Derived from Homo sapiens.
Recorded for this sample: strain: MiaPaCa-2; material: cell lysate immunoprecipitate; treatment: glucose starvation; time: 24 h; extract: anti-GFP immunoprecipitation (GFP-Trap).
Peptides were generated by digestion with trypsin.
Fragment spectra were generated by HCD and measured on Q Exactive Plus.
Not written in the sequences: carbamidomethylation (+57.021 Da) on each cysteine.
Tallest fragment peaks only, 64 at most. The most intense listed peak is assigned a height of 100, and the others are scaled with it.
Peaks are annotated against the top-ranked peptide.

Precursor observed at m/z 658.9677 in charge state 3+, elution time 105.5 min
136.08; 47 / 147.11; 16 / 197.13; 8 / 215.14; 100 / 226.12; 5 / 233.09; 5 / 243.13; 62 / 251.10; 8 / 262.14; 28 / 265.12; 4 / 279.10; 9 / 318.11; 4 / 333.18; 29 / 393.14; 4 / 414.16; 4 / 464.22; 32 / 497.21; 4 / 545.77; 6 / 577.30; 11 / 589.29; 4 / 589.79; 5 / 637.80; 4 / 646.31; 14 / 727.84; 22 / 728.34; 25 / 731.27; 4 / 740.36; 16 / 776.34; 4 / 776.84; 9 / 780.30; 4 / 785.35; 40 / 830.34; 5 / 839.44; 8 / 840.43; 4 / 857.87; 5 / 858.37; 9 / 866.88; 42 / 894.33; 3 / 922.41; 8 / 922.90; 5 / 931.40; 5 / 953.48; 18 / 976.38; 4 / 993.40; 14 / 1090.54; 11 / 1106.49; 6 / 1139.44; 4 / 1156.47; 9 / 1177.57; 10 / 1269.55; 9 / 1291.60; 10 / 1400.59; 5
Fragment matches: 215.14 (a2), 243.13 (b2), 136.08 (immonium Y), 866.88 (y14++), 785.35 (y13++), 464.22 (y4), 333.18 (y3), 262.14 (y2), 728.34 (y12++ isotope), 727.84 (y12++), 953.48 (y8), 740.36 (y6), 147.11 (y1), 646.31 (y11++), 1090.54 (y9), 577.30 (y5), 1291.60 (y11), 1177.57 (y10), 858.37 (y14-NH3++), 776.84 (y13-NH3++), 279.10 (int. YN[Deamidated]), 922.41 (y15-H2O++), 251.10 (int. YN[Deamidated]-CO), 545.77 (y9++), 589.79 (y10++ isotope), 922.90 (y15-NH3++), 857.87 (y14-H2O++), 931.40 (y15++), 776.34 (y13-H2O++), 637.80 (y11-NH3++), 589.29 (y10++), 318.11 (int. MAD), 393.14 (int. N[Deamidated]YN)
Top hit: LEYN[Deamidated]YNSHNVYIMADK
Conf.: 98%
Mods: deamidation on N4 | Chemical formula: C88H127N21O29S | Theoretical neutral mass: 1973.8829 Da | Mass error: -0.8 ppm | Intensity explained: 85% | Cleavages seen: 14 of 15 | Protein's organism: Aequorea victoria